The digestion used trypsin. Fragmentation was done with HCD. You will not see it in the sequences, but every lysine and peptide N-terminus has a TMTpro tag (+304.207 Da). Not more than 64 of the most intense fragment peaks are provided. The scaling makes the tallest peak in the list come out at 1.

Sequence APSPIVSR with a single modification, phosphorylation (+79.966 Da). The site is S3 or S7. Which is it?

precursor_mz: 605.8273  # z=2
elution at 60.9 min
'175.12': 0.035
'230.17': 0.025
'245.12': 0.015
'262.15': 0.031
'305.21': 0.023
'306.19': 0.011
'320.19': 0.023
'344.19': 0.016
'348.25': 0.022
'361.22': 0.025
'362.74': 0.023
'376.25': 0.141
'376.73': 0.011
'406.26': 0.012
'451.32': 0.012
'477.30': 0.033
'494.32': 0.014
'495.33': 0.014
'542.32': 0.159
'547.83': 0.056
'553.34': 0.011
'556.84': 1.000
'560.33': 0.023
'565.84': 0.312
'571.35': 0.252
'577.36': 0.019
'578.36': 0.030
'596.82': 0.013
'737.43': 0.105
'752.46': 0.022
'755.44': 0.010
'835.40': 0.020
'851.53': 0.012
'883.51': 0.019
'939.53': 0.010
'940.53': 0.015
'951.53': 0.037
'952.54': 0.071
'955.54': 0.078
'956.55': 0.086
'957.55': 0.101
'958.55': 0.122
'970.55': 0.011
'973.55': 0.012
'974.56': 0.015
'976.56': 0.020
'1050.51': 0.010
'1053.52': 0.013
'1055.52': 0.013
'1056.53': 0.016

y2 at 262.15, y3 at 361.22 and y5 at 571.35: consistent with S3, not with S7. S3 is the site: APS[+79.9663]PIVSR.

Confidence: 99%
Matched peaks:
175.12: y1
245.12: y2-NH3
262.15: y2
305.21: cleaved tag
344.19: y3-NH3
348.25: a1
361.22: y3
376.25: b1
542.32: b3-H3PO4
553.34: y5-H2O
556.84: precursor-H3PO4 2+
571.35: y5
596.82: precursor-H2O 2+
737.43: y7-H3PO4
752.46: b5-H3PO4
835.40: y7
851.53: b6-H3PO4